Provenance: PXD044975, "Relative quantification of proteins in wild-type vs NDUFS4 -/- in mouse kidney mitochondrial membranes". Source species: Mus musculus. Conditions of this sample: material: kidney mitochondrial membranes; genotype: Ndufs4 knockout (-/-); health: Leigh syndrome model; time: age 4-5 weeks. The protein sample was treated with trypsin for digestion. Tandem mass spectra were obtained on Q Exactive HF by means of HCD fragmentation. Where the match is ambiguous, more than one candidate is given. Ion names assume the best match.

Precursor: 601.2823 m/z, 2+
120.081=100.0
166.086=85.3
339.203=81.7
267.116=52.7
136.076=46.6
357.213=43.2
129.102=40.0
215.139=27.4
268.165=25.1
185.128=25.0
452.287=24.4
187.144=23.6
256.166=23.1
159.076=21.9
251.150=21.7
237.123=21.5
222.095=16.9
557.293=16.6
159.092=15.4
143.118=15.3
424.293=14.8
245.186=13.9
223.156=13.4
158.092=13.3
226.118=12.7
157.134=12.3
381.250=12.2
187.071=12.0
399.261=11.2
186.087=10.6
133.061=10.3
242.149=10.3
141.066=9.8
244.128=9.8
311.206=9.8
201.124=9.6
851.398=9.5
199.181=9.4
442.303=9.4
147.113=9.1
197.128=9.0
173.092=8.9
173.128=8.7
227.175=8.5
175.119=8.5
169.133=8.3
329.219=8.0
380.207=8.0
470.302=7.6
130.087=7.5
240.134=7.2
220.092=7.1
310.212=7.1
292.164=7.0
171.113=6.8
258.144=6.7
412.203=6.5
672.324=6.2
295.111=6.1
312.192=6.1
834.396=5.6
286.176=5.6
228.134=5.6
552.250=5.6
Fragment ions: Imm-F = 120.081 | Imm-Y = 136.076 | y1 = 166.086 | y2 = 237.123 | a2 = 267.116 | b2 = 295.111 | b4 = 552.250 | b7 = 851.398
Potential peptides:
* MYKEEGLNAF: 70%
Neutral mass: 1200.550 Da